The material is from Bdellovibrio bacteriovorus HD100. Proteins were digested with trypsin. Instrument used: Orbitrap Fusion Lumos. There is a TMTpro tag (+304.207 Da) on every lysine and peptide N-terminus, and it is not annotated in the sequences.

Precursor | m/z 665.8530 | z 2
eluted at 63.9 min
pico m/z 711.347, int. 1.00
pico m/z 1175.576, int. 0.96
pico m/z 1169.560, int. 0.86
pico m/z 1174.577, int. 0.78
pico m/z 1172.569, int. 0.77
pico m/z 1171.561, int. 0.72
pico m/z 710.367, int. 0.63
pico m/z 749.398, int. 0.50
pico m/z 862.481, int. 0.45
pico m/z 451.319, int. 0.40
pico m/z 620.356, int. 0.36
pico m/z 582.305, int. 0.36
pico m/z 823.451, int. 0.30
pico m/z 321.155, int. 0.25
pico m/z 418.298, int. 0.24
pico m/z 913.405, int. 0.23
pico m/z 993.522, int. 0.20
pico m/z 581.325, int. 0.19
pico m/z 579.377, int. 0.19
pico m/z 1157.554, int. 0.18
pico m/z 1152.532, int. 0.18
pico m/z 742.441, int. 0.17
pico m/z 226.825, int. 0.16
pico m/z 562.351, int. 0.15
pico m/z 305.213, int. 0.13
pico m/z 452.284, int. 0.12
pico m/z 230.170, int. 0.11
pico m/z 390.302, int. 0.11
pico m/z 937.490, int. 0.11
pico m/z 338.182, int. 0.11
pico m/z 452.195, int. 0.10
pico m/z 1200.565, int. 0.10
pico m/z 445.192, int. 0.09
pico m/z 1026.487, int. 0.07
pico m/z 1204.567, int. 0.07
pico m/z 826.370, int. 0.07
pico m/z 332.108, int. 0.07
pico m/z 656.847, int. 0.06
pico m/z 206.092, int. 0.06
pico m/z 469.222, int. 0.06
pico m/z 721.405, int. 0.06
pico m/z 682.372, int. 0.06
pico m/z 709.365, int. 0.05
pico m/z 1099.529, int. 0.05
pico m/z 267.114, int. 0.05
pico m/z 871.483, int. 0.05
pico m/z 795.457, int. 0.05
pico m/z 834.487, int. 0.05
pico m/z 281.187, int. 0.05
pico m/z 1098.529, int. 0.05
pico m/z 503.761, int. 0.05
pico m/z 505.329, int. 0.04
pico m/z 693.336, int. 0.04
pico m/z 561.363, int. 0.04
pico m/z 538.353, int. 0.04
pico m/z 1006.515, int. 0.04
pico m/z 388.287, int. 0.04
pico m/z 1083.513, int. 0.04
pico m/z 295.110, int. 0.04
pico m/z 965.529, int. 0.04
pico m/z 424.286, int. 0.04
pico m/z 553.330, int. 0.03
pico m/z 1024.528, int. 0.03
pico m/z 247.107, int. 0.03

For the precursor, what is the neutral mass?
Take the m/z, subtract 1.00728, multiply what remains by 2, and you get 1329.691 Da.

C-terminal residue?
Arginine [R].

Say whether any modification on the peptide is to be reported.
Nope.

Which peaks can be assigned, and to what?
y2 +YR at 338.182; y3 +M at 469.222; y4 +L at 582.305; y5 +E at 711.347; y6 +D at 826.370; y7 +S at 913.405; b1 +I at 418.298; b2 +S at 505.329; b3 +D at 620.356; b4 +E at 749.398; b5 +L at 862.481; b6 +M at 993.522; y2-NH3 at 321.155; y3-NH3 at 452.195; y5-H2O at 693.336; a1 at 390.302; a4 at 721.405; a5 at 834.487; a6 at 965.529; p-H2O^2 at 656.847; int. SDE at 332.108; int. SDEL at 445.192; whole tag at 305.213

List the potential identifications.
#1 ISDELMYR (confidence 99%)
Likely co-fragmented peptide: FEELNSTEYQK/3 at m/z 666.02, with y1 at 451.319; y2 at 579.377; b2 at 581.325; b3 at 710.367; y3 at 742.441; b4 at 823.451; y4 at 871.483; b5 at 937.490; b6 at 1024.528